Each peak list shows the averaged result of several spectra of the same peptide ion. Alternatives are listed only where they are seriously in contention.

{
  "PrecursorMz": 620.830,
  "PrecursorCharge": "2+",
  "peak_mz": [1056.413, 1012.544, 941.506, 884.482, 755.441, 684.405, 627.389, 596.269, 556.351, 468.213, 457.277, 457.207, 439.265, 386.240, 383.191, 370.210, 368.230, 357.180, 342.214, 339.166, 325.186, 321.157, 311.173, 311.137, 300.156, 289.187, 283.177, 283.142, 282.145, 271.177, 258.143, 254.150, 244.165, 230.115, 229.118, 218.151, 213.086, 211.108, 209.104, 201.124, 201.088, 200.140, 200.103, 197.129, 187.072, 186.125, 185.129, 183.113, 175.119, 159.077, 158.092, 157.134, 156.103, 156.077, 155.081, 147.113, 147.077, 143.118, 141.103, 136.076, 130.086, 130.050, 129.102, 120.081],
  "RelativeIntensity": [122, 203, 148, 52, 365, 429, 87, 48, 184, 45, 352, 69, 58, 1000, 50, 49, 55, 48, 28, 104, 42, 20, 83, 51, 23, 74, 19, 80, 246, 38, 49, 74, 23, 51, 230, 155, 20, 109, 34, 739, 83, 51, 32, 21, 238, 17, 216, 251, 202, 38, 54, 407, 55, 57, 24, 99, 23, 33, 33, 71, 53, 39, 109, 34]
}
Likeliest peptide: EVAGEAGAVAPAAK (prob. 99%)
Formula: C53H89N15O19; Bond coverage: 12 of 13
Fragment ions:
* 129.10 = y(1)-H2O
* 130.09 = y(1)-NH3
* 147.11 = y(1)
* 159.08 = GE-CO internal
* 187.07 = GE internal
* 200.10 = AGA internal
* 200.14 = y(2)-H2O
* 201.09 = EA internal
* 201.12 = a(2)
* 211.11 = b(2)-H2O
* 218.15 = y(2)
* 229.12 = b(2)
* 271.18 = y(3)-H2O
* 282.15 = b(3)-H2O
* 289.19 = y(3)
* 300.16 = b(3)
* 311.17 = APAA internal
* 339.17 = b(4)-H2O
* 357.18 = b(4)
* 368.23 = y(4)-H2O
* 386.24 = y(4)
* 457.28 = y(5)
* 468.21 = b(5)-H2O
* 556.35 = y(6)
* 596.27 = b(7)-H2O
* 627.39 = y(7)
* 684.41 = y(8)
* 755.44 = y(9)
* 884.48 = y(10)
* 941.51 = y(11)
* 1012.54 = y(12)

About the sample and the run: Taxon: Escherichia coli. The method of fragmentation was HCD.